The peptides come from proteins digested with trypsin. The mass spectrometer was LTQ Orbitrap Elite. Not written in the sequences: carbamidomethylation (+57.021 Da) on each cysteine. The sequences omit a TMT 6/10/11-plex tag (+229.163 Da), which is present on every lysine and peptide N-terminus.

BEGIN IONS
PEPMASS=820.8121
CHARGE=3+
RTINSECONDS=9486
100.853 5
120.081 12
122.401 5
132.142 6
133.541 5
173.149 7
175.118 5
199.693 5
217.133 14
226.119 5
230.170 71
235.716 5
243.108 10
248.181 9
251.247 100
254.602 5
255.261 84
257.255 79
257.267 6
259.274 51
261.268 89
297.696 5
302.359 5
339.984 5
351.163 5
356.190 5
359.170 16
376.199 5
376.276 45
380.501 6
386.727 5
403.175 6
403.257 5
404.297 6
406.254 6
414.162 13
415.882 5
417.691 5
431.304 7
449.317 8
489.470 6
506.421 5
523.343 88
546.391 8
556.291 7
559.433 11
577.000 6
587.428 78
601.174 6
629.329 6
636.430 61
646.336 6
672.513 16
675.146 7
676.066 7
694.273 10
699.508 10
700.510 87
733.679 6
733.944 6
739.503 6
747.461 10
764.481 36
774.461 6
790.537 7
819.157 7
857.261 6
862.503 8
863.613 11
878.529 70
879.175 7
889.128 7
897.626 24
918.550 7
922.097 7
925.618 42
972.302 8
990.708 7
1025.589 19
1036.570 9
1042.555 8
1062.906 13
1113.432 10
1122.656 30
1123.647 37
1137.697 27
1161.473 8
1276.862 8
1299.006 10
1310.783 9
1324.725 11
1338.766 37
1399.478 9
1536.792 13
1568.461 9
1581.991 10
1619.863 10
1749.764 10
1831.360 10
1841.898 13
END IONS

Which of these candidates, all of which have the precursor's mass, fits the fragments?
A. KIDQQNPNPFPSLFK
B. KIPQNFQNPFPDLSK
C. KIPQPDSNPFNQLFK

KIPQPDSNPFNQLFK, option C. Matched ions (b and y): 5 for A, 4 for B and 12 for C.

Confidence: 99%
Annotated peaks:
523.343 → y2
700.510 → b2
587.428 → b1
230.170 → intact tag
878.529 → y5
636.430 → y3
376.276 → y1
925.618 → b4
1338.766 → b8
764.481 → y4
1122.656 → y7
1137.697 → b6
897.626 → a4
1025.589 → y6
672.513 → a2
359.170 → internal-NPF
414.162 → internal-PDSN
120.081 → F immonium
559.433 → a1
747.461 → y4-NH3
1310.783 → a8
356.190 → internal-NQL